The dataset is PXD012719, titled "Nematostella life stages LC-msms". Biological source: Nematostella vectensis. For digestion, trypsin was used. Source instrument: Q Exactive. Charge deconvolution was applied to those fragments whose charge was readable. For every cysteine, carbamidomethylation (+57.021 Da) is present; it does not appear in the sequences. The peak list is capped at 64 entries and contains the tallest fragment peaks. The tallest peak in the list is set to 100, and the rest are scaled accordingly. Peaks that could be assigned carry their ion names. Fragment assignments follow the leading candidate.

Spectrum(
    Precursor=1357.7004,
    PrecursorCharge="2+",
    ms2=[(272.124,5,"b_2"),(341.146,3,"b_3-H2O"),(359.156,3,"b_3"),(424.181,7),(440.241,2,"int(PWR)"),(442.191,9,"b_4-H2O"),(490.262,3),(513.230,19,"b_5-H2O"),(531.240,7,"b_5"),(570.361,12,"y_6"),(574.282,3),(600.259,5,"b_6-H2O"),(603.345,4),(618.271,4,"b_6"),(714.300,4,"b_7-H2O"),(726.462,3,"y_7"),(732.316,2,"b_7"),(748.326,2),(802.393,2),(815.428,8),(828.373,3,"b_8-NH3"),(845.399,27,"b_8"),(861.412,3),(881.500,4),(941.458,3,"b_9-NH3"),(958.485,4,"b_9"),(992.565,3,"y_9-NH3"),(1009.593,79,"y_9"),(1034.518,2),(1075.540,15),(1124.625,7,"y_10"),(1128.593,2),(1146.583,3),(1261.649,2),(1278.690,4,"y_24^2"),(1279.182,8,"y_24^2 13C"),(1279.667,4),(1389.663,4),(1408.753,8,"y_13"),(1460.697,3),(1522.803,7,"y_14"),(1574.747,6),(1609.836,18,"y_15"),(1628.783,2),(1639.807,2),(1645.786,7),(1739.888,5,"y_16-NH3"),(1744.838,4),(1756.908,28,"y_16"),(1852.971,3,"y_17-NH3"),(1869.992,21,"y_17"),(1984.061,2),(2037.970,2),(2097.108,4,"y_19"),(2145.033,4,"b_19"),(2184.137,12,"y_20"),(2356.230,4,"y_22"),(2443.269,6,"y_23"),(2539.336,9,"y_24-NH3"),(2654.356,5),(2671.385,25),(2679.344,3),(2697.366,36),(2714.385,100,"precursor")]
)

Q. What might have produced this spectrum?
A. [Carbamyl]-DISTASNIIFSNGNLDPWRPGGVLK, 85%; something unlisted, 15%

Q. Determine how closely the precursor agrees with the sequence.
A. By calculation the m/z is 1357.6985, which means an error of +1.4 ppm.

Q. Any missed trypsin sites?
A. None.